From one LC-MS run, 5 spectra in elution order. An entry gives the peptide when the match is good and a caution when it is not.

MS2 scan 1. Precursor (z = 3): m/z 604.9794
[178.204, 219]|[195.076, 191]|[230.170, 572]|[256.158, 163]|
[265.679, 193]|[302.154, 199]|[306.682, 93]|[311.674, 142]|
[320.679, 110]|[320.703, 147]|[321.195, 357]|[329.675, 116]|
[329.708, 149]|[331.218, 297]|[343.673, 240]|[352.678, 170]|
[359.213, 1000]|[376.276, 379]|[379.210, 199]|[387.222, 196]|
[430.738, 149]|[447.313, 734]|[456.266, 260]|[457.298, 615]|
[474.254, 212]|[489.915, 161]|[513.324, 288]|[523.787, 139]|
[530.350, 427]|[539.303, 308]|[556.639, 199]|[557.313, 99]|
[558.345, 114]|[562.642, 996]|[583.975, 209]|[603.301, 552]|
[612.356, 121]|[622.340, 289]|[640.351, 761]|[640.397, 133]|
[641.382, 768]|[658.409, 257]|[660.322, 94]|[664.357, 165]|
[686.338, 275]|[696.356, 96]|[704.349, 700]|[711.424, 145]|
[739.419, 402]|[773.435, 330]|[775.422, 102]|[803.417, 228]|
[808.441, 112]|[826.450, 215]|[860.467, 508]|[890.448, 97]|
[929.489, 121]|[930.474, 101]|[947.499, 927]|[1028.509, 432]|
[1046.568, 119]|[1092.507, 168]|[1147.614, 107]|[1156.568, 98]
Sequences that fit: unassigned

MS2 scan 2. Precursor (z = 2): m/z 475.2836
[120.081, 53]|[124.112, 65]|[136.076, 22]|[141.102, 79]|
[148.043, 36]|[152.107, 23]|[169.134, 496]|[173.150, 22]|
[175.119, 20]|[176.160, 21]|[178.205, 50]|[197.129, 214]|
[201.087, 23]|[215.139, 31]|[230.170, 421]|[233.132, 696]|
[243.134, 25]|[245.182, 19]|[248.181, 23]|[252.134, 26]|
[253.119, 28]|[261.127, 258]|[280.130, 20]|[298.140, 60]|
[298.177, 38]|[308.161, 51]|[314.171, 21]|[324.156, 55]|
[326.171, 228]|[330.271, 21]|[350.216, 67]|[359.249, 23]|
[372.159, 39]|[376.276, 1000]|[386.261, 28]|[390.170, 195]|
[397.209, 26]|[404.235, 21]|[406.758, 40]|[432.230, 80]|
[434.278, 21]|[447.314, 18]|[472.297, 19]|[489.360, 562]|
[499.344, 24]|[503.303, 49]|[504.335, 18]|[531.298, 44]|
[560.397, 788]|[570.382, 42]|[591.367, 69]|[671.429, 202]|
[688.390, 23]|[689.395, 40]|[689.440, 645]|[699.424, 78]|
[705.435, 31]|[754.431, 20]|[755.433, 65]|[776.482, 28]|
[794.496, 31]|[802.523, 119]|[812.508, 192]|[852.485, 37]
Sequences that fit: not identified

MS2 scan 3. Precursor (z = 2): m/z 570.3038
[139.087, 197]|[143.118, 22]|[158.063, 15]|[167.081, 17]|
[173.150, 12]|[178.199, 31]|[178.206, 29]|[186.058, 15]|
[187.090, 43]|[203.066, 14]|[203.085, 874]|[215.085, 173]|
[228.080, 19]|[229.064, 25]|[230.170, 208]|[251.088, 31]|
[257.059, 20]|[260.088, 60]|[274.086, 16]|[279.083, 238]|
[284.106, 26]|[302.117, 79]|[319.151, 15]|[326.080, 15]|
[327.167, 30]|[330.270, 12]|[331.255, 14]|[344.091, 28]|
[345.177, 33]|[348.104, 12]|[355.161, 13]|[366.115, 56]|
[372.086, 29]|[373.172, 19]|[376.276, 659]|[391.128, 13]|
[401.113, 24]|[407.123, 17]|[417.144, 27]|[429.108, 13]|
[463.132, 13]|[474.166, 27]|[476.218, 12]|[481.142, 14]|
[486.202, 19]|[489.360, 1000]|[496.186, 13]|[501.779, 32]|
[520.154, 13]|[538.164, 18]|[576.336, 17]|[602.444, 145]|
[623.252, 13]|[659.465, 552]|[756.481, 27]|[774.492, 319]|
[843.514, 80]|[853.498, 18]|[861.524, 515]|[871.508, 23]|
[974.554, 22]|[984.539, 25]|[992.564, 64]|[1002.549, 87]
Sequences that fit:
1. (ac)-M(ox)SC(cam)TLLK(tmt) (0.25)
Peak assignments: [(489.360, "y(2)"), (376.276, "y(1)"), (230.170, "tag ion"), (602.444, "y(3)"), (474.166, "b(4)-CH4SO"), (538.164, "b(4)"), (520.154, "b(4)-H2O")]

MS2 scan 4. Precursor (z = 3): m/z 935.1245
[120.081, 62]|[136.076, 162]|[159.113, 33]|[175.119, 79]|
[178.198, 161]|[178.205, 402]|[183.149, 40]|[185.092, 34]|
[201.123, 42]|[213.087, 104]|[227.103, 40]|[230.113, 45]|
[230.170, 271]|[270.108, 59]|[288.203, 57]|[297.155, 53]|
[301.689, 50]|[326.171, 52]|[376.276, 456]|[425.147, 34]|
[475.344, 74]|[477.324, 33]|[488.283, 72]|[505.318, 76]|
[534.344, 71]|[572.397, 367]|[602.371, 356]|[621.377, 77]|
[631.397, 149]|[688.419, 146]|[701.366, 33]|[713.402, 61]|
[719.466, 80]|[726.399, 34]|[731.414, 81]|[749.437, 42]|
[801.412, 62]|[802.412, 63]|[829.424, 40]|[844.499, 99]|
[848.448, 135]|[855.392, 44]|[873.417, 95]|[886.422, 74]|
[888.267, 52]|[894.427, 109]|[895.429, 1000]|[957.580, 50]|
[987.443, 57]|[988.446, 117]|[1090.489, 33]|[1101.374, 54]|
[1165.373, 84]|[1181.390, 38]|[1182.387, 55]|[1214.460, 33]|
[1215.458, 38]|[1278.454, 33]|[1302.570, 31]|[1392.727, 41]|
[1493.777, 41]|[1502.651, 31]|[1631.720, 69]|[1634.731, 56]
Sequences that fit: unknown

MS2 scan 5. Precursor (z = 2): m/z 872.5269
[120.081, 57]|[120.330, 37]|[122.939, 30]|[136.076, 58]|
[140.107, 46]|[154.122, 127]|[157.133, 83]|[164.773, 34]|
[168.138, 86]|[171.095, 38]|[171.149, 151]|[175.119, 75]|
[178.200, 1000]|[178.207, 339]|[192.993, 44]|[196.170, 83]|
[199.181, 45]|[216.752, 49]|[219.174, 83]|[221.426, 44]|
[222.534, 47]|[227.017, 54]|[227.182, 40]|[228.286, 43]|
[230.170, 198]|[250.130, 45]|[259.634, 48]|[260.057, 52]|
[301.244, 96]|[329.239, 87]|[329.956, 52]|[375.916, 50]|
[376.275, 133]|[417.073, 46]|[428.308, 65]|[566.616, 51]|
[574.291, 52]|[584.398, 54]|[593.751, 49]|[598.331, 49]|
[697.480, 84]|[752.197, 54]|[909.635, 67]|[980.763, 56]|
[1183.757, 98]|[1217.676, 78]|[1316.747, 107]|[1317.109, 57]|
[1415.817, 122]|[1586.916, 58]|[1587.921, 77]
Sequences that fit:
1. (tmt)-VVVGIVLWNVFNR (0.90)
Calculated mass: 1743.0399 Da
Residues whose order the peaks leave open: V6-L7, W8-N12
Peak assignments: [(230.170, "tag ion"), (1415.817, "y(12)"), (1316.747, "y(11)"), (301.244, "a(1)"), (329.239, "b(1)"), (697.480, "b(5)"), (1217.676, "y(10)"), (175.119, "y(1)"), (909.635, "b(7)"), (428.308, "b(2)"), (120.081, "imm. F"), (584.398, "b(4)")]

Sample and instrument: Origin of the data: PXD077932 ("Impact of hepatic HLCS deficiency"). Source species: Mus musculus. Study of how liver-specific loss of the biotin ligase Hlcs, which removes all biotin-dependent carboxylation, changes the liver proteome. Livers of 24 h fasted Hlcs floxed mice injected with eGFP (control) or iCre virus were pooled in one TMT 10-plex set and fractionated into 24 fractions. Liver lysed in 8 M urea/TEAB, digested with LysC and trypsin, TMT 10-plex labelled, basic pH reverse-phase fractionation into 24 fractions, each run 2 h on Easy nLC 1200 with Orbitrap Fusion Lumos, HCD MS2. Conditions of this sample: run type: fraction series; material: liver; genotype: Hlcs floxed; time: 24 h fasted; tmt mix: eGFP-injected control and iCre-injected Hlcs liver knockout; fraction: 20. Proteolysis: trypsin. The spectra come from Orbitrap Fusion Lumos, and fragmentation was by HCD.